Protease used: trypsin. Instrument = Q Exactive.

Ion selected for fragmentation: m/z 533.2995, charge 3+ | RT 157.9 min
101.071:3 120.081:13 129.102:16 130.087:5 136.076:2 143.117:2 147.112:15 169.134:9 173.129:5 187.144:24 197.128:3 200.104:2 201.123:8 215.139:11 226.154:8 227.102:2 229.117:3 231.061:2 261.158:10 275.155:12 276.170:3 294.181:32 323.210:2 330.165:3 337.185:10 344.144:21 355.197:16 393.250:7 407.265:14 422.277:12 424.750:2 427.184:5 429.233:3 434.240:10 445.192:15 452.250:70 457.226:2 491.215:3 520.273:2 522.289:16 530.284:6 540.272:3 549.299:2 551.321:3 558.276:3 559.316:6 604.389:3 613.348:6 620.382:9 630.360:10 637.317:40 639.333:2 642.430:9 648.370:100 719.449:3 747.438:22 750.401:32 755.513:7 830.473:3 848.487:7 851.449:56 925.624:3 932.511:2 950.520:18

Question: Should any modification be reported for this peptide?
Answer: No reportable modification.

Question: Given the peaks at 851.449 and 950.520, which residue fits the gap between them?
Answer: Difference 99.071, in line with valine (V) (residue mass 99.068).

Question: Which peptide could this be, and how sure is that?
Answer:
1. KPEPPVVTLDDLFK (99%)

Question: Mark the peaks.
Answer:
120.081 immonium F
129.102 y1-18
130.087 y1-17
147.112 y1
169.134 internal PV-28
173.129 internal VT-28
187.144 internal TL-28
197.128 internal PV
201.123 internal VT
215.139 internal TL
226.154 b2
227.102 internal PE
229.117 internal LD
231.061 internal DD
261.158 internal LF
275.155 b5^2
276.170 y2-18
294.181 y2
330.165 internal TLD
337.185 b3-18
344.144 internal LDD
355.197 b3
393.250 internal PPVV
407.265 y3
424.750 b8^2
429.233 internal VTLD
434.240 b4-18
445.192 internal TLDD
452.250 b4
457.226 internal LDDL
491.215 internal DDLF
520.273 internal PEPPV
522.289 y4
530.284 b10-17^2
549.299 b5
613.348 y11-18^2
630.360 b6-18
637.317 y5
648.370 b6
747.438 b7
750.401 y6
830.473 b8-18
848.487 b8
851.449 y7
932.511 y8-18
950.520 y8

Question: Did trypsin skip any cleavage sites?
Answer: Zero missed sites.

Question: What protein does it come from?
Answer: SAP domain containing protein (SHCRBa_024_F14_R_340, A0A059Q0D7, Saccharum hybrid), residues 686 to 699.

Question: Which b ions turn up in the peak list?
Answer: b2, b3, b4, b5, b6, b7 and b8.